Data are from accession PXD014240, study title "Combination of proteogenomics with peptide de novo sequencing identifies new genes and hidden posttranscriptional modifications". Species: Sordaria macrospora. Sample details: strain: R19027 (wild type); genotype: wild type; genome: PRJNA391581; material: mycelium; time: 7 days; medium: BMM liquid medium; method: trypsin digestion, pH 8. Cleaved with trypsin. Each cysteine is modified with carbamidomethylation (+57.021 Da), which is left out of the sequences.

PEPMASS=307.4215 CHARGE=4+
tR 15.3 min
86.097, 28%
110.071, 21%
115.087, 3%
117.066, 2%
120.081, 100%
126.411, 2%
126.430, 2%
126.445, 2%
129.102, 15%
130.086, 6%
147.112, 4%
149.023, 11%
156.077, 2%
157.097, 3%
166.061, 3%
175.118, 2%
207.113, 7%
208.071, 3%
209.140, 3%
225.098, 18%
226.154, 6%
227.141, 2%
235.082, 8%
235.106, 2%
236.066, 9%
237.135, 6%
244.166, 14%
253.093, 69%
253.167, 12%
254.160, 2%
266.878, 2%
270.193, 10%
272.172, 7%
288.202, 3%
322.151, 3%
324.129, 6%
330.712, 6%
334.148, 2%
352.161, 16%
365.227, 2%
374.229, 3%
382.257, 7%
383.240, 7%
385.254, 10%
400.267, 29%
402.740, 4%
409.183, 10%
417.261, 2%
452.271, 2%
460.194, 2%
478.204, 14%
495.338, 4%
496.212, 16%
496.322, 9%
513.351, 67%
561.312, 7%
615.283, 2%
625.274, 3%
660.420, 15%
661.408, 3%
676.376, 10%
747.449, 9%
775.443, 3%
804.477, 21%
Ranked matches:
1) ADHVGSFLRPK | confident
Calculated mass: 1225.6568 Da
Precursor error: +0.1 ppm
Matched intensity: 78%
Backbone bonds with an ion: 8 of 10
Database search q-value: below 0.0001
Protein: Cobalamin-independent methionine synthase MetE C-terminal/archaeal domain-containing protein (SMACR_06023, A0A8S8ZCZ2)
Species: Sordaria macrospora
Annotation: 86.097 imm. L/I | 110.071 imm. H | 120.081 imm. F | 129.102 y1-H2O+ | 130.086 y1-NH3+ | 147.112 y1+ | 157.097 internal-VG | 207.113 internal-SF-CO | 209.140 internal-HV-CO | 225.098 internal-DH-CO | 226.154 y2-H2O+ | 227.141 y2-NH3+ | 235.106 internal-SF | 237.135 internal-HV | 244.166 y2+ | 253.093 internal-DH | 254.160 internal-RP | 270.193 internal-LR | 324.129 b3+ | 330.712 y5++ | 352.161 internal-DHV | 365.227 y6-H2O++ | 374.229 y6++ | 382.257 y3-H2O+ | 383.240 y3-NH3+ | 400.267 y3+ | 402.740 y7++ | 409.183 internal-DHVG | 417.261 internal-FLR | 452.271 y8++ | 495.338 y4-H2O+ | 496.322 y4-NH3+ | 513.351 y4+ | 660.420 y5+ | 747.449 y6+ | 804.477 y7+